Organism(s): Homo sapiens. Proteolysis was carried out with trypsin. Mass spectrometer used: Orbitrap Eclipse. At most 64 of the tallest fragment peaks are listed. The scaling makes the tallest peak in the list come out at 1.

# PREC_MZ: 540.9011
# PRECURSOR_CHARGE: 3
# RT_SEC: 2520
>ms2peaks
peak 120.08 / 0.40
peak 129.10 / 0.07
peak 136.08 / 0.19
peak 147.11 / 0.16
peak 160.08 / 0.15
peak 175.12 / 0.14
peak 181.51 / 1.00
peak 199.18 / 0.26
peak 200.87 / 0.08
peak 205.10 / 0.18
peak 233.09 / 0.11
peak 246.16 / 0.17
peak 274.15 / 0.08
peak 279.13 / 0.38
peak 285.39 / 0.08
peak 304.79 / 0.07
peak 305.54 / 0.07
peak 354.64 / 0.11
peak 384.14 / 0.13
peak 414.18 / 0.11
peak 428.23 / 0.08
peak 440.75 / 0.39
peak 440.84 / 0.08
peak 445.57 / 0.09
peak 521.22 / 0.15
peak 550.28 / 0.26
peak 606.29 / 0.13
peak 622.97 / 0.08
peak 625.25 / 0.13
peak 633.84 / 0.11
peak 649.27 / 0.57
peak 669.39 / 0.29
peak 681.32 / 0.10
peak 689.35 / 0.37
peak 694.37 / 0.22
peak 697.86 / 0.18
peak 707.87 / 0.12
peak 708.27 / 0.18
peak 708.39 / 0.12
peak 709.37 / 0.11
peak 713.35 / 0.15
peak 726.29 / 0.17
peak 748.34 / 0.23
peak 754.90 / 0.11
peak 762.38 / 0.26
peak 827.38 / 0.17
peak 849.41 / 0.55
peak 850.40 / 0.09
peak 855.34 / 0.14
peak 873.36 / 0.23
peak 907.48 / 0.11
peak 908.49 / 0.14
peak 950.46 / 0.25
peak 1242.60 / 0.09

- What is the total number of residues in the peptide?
  14 residues.

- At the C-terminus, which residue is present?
  Residue: arginine (R).

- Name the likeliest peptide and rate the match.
  HMDPSGTFVQC(cam)DAR, probability 0.99

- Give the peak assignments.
  120.08: imm. F, 175.12: y1, 246.16: y2, 354.64: b7-H2O²⁺, 384.14: b3, 521.22: y4, 625.25: b6, 649.27: y5, 708.27: b7-H2O, 726.29: b7, 748.34: y6, 855.34: b8-H2O, 873.36: b8

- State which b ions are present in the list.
  b3, b6, b7 and b8.

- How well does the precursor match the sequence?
  With a calculated m/z of 540.9013, the error comes to -0.4 ppm.

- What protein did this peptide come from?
  Proteasome subunit alpha type-5 (PSMA5, P28066), residues 155 to 168.

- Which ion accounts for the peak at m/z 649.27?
  m/z 649.27: y5, the last 5 residues (QCDAR), charge 1+.